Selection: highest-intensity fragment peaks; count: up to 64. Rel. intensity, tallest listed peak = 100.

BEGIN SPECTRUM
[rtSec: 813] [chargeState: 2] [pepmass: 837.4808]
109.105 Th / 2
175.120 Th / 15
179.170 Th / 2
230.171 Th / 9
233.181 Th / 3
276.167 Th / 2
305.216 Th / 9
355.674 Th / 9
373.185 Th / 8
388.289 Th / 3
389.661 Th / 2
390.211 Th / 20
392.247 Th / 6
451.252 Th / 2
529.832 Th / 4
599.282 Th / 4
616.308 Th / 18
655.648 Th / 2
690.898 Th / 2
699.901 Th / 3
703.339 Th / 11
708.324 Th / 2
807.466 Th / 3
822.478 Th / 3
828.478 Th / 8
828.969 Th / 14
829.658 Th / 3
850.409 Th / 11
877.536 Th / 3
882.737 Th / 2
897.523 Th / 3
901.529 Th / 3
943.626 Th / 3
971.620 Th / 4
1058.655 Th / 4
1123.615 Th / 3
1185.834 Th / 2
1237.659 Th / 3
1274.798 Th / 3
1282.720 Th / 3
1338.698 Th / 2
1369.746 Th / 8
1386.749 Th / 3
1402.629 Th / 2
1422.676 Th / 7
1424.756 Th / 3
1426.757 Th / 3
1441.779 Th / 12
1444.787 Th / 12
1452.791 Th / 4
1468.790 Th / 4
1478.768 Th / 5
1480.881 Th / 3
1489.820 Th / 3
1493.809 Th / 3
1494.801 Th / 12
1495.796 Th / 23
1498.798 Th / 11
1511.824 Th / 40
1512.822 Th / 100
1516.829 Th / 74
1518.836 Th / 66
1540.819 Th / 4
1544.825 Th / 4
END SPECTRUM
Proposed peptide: [+304.2071]-SK[+304.2071]FSPENTR
Probability correct: 99%
PTMs: a TMTpro tag on the N-terminus and a TMTpro tag on K2
Elemental formula: C61[13C]14H122N16[15N]4O22
Theoretical neutral mass: 1672.9394 Da
Precursor error: +4.6 ppm
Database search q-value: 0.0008
Fragment assignments: 175.120 = y1, 276.167 = y2, 390.211 = y3, 616.308 = y5, 703.339 = y6, 850.409 = y7, 1282.720 = y8, 392.247 = b1, 971.620 = b3, 1058.655 = b4, 529.832 = b4++, 699.901 = b7++, 373.185 = y3-NH3, 599.282 = y5-NH3, 690.898 = b7-H2O++, 943.626 = a3, 828.478 = precursor-H2O++, 828.969 = precursor-NH3++, 305.216 = cleaved tag

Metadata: Sample from Mus musculus. The study examines how protein solubility (the insoluble proteome) changes in mouse white adipose tissue with aging. Soluble and insoluble tissue fractions were labeled with 18-plex TMT, pooled into one mix, and analyzed as a series of basic pH reverse phase fractions. The sample: run type: fraction series; material: white adipose tissue; fraction: basic pH reverse phase fraction 34. Proteins were subjected to digestion with trypsin. MS/MS on Q Exactive HF, fragmentation by HCD.